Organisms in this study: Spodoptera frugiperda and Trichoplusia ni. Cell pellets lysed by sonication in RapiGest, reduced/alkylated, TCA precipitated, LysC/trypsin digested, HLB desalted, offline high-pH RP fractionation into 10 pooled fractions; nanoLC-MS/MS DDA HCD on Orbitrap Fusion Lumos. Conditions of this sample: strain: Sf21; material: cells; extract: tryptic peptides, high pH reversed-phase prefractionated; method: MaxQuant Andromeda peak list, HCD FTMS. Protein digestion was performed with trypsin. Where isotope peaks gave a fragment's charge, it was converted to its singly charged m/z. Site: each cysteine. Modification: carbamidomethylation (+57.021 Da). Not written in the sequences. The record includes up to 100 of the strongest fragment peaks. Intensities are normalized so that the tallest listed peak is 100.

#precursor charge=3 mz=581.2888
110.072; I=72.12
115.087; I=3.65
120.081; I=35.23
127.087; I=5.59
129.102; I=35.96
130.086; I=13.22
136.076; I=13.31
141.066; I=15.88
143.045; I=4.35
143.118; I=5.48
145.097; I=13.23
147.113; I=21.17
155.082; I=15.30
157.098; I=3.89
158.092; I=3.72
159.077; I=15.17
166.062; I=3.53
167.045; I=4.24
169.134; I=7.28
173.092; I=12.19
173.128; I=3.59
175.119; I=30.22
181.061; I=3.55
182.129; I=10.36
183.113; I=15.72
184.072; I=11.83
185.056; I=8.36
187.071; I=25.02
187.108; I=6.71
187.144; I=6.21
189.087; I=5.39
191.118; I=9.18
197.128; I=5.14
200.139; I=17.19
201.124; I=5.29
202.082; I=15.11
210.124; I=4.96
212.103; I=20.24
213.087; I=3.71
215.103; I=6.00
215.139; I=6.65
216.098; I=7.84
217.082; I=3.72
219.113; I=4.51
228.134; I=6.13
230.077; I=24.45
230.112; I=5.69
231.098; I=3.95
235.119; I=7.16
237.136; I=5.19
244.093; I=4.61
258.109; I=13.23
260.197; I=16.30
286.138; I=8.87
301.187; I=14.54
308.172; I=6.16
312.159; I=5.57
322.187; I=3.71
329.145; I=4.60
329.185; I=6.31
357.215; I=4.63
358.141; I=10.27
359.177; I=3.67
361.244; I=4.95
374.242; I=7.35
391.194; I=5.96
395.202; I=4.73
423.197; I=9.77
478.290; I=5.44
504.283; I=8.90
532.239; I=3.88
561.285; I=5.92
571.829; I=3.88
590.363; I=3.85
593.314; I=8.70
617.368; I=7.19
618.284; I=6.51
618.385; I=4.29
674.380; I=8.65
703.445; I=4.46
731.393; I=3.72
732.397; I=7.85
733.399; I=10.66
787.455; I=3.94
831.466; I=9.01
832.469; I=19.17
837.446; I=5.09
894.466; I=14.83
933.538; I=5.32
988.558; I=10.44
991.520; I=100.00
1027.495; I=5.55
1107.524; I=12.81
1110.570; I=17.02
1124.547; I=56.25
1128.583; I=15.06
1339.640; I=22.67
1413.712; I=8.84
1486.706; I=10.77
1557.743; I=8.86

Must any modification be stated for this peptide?
No, nothing to report.

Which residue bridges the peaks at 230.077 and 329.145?
It works out to 99.068, which fits valine (V) (residue mass 99.068).

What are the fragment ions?
y1+ +R = 175.119 | y3+ +SE = 391.194 | y4+ +L = 504.283 | y5+ +L = 617.368 | y6+ +G = 674.380 | y7+ +Y = 837.446 | y8+ +G = 894.466 | y9+ +P = 991.520 | y10+ +H = 1128.583 | y13+ +DAV = 1413.712 | b2+ +ND = 230.077 | b3+ +V = 329.145 | y1-NH3+ = 158.092 | y6-NH3++ = 329.185 | y10-H2O+ = 1110.570 | a2+ = 202.082 | internal VDA = 286.138 | internal AVH = 308.172 | internal DAVH = 423.197 | H immonium = 110.072 | Y immonium = 136.076

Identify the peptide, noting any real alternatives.
1) NDVDAVHPGYGLLSER 0.99

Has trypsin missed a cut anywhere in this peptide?
No missed sites.

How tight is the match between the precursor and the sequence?
The mass error is +0.8 ppm, as the calculated m/z is 581.2883.